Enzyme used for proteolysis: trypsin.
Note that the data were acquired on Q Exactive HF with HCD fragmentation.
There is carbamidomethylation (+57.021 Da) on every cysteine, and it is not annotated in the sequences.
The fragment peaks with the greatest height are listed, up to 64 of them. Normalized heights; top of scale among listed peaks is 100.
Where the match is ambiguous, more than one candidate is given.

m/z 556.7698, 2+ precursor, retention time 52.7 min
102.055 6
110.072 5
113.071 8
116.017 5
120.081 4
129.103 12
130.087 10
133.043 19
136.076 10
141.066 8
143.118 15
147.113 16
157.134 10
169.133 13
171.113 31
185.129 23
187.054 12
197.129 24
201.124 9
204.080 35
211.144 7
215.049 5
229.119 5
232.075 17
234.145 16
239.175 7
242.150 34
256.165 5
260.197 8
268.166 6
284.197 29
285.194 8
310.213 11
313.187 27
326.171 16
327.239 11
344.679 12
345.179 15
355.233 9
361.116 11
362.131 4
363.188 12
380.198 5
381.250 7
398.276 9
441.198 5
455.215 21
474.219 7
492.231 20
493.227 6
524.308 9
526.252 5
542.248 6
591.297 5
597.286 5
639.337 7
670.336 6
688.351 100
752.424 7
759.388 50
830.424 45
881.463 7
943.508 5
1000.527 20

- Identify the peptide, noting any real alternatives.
  CAEIDTYIK
Estimated probability: 0.99

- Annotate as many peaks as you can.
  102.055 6 immonium E
110.072 5 ?
113.071 8 ?
116.017 5 ?
120.081 4 ?
129.103 12 y1-H2O
130.087 10 y1-NH3
133.043 19 a1
136.076 10 immonium Y
141.066 8 ?
143.118 15 ?
147.113 16 y1
157.134 10 ?
169.133 13 ?
171.113 31 ?
185.129 23 ?
187.054 12 ?
197.129 24 ?
201.124 9 ?
204.080 35 a2
211.144 7 ?
215.049 5 ?
229.119 5 ?
232.075 17 b2
234.145 16 ?
239.175 7 ?
242.150 34 ?
256.165 5 ?
260.197 8 y2
268.166 6 ?
284.197 29 ?
285.194 8 ?
310.213 11 ?
313.187 27 ?
326.171 16 ?
327.239 11 ?
344.679 12 ?
345.179 15 ?
355.233 9 ?
361.116 11 b3
362.131 4 ?
363.188 12 ?
380.198 5 ?
381.250 7 ?
398.276 9 ?
441.198 5 ?
455.215 21 ?
474.219 7 ?
492.231 20 ?
493.227 6 ?
524.308 9 y4
526.252 5 ?
542.248 6 ?
591.297 5 ?
597.286 5 ?
639.337 7 y5
670.336 6 ?
688.351 100 ?
752.424 7 y6
759.388 50 ?
830.424 45 ?
881.463 7 y7
943.508 5 ?
1000.527 20 ?
Likely also present: LGLAAPVEESK, charge 2, m/z 557.31; its peaks: b2 at 171.113; y2 at 234.145; b3 at 284.197; b4 at 355.233; y3 at 363.188; y4 at 492.231; y5 at 591.297; y6 at 688.351; y7 at 759.388; y8 at 830.424; y9 at 943.508; y10 at 1000.527